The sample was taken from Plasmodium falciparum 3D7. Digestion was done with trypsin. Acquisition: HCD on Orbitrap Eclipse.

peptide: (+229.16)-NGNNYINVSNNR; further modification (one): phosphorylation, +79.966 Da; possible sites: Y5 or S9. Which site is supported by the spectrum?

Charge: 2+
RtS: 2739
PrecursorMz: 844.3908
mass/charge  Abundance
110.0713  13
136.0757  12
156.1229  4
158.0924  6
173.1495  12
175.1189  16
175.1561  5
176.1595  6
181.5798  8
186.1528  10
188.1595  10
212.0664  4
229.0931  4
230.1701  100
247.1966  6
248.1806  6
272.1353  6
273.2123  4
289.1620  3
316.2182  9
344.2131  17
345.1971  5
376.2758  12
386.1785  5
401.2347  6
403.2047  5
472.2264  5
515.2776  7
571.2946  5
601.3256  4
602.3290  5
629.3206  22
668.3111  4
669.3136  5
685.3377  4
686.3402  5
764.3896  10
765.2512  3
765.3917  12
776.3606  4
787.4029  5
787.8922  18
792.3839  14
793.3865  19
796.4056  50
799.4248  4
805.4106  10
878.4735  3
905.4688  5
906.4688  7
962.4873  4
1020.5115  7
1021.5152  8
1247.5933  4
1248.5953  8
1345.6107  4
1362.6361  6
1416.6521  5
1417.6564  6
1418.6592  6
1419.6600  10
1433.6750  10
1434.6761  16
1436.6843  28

The modification is on S9: (+229.16)-NGNNYINVS(+79.97)NNR. b5 at 792.3839 and b6 at 905.4688: consistent with S9, not with Y5.

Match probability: 0.99
Annotation: y1 = 175.1189 | y2 = 289.1620 | y3 = 403.2047 | b1 = 344.2131 | b2 = 401.2347 | b3 = 515.2776 | b4 = 629.3206 | b5 = 792.3839 | b6 = 905.4688 | y1-NH3 = 158.0924 | y2-NH3 = 272.1353 | y3-NH3 = 386.1785 | y4-H3PO4 = 472.2264 | y5-H3PO4 = 571.2946 | y6-H3PO4 = 685.3377 | a1 = 316.2182 | a4 = 601.3256 | a5 = 764.3896 | imm Y = 136.0757 | tag ion = 230.1701